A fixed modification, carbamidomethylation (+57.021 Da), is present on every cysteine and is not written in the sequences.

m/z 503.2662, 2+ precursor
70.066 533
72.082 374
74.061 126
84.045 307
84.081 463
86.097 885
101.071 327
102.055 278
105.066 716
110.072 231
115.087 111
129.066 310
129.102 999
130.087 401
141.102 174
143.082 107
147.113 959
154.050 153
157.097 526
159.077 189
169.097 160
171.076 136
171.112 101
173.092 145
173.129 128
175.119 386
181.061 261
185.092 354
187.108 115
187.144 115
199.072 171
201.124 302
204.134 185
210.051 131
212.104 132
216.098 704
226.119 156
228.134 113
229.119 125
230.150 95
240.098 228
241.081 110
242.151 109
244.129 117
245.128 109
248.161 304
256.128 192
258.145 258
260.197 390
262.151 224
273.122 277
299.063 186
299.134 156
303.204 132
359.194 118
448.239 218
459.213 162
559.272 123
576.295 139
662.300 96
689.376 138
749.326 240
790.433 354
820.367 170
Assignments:
- imm T, 74.061
- imm E-H2O, 84.045
- imm K-NH3, 84.081
- imm L/I, 86.097
- imm Q, 101.071
- imm E, 102.055
- y1-H2O, 129.102
- y1-NH3, 130.087
- y1, 147.113
- b2-NH3, 199.072
- b2, 216.098
- y2-H2O, 230.150
- y2, 248.161
- b3-H2O, 299.134
- y3-H2O, 359.194
- y4, 448.239
- y5-NH3, 559.272
- y5, 576.295
- y6, 689.376
- y7, 790.433
Best candidate: SQTLQAETK
Certainty: very high
PTMs: none
Elemental formula: C41H72N12O17
Intensity explained: 43%
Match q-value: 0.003
Protein: Twitchin (unc-22, Q23551)
Residues: 494-502
Precursor neutral mass: 1004.518 Da
Residues whose order the peaks leave open: S1-Q2, A6-E7

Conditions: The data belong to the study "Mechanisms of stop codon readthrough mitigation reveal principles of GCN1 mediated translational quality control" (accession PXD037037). Species listed for the study: Caenorhabditis elegans and Homo sapiens. The digest was prepared with trypsin. Instrument: Q Exactive HF; fragmentation: HCD.